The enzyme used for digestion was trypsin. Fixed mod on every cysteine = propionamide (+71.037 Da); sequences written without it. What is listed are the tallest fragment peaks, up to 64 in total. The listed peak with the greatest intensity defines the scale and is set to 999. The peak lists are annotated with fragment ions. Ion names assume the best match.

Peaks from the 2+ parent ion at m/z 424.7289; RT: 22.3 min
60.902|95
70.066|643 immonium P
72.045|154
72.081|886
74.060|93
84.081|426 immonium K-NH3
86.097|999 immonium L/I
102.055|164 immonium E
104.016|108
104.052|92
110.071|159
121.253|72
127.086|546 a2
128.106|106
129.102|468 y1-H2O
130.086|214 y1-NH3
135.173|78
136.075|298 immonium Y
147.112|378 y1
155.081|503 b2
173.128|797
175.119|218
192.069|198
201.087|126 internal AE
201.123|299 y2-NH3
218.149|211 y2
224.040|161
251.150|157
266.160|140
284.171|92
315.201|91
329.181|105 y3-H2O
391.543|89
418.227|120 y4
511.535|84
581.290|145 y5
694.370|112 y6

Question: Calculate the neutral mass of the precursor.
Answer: M = (m/z − 1.00728) × 2 = 847.443 Da.

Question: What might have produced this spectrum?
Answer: GPLYAEAK, near certain

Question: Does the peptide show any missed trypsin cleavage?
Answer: Missed sites: 0.

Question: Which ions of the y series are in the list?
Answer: y1, y2, y4, y5 and y6.